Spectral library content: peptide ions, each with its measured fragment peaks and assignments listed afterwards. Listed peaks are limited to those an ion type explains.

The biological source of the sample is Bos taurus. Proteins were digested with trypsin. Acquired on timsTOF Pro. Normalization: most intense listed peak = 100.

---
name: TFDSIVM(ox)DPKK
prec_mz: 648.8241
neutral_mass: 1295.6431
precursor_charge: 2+
ions:
  1048.530: 100  # y9
  733.386: 65  # y6
  933.508: 52  # y8
  372.258: 36  # y3
  634.319: 34  # y5
  221.128: 34  # a2
  433.168: 32  # b4-H2O
  846.472: 27  # y7
  364.147: 18  # b3
  524.769: 13  # y9++
  487.285: 13  # y4
  451.185: 13  # b4
  570.322: 11  # y5-CH4SO
  782.474: 10  # y7-CH4SO
  263.104: 6  # internal-FD
  639.824: 6  # parent-H2O++
  915.498: 5  # y8-H2O
  1131.605: 5  # y10-CH4SO
  616.828: 5  # parent-CH4SO++
  249.123: 5  # b2
  546.250: 5  # b5-H2O
  598.303: 5  # y10++
  354.246: 4  # y3-H2O
Certainty: very strong